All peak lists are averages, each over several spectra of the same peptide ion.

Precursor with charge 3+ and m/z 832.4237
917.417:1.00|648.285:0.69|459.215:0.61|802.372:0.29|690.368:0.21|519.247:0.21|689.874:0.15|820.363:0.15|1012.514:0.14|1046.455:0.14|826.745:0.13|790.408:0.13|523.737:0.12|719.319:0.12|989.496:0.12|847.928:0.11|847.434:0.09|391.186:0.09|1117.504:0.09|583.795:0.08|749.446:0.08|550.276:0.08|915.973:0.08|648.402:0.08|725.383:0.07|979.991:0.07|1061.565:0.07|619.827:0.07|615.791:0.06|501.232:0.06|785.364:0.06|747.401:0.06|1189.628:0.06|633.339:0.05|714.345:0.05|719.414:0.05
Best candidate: SFGVQPWPIGPVLAEPTAPSSDSR
How sure: 90%
Monoisotopic mass: 2494.2492 Da
Cleavages seen: 11 of 23
Order not fixed by the main ion series: S1-V4, P6-W7, P8-I9, G10-V12, P19-R24
Peak assignments:
* 648.285 = y(6)
* 719.319 = y(7) +A
* 820.363 = y(8) +T
* 917.417 = y(9) +P
* 459.215 = y(9)²⁺
* 1046.455 = y(10) +E
* 523.737 = y(10)²⁺
* 1117.504 = y(11) +A
* 615.791 = y(12)²⁺ +L
* 847.434 = y(17)²⁺
* 391.186 = b(4)
* 519.247 = b(5) +Q
* 802.372 = b(7) +PW
* 1012.514 = b(9) +PI
* 979.991 = y(19)-H2O²⁺
* 501.232 = b(5)-H2O
* 826.745 = parent-NH3³⁺
* 847.928 = y(17)²⁺ iso1

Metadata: Organism(s): Zea mays. Fragment ions were generated by CID.